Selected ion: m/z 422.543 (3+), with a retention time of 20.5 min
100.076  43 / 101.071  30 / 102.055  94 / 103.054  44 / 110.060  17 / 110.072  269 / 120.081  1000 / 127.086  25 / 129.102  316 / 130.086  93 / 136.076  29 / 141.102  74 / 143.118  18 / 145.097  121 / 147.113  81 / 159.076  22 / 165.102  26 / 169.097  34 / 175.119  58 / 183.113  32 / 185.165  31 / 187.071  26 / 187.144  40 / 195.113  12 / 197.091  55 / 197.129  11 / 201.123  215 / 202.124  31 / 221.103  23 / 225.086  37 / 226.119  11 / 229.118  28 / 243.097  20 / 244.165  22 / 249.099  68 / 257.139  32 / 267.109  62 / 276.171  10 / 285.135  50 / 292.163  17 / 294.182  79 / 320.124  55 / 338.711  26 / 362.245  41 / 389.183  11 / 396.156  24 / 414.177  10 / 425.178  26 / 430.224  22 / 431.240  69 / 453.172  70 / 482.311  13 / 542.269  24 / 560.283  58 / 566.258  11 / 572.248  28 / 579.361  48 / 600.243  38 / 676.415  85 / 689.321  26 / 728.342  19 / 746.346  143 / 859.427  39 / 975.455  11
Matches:
  FGDESPLLTMR (doubtful, 35%)
  another sequence or form (leaning, 65%)
Neutral mass: 1264.607 Da
Peak assignments:
mz,ion
102.055,Imm-E
120.081,Imm-F
175.119,y1
320.124,b3
746.346,b7
859.427,b8

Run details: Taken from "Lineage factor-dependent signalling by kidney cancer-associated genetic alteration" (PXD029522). Sample from Homo sapiens. Sample conditions: material: cells; health: clear cell renal cell carcinoma; treatment: anti-PAX8 pull-down. Proteins were digested with trypsin. For these measurements the instrument was Q Exactive and fragmentation was done by HCD.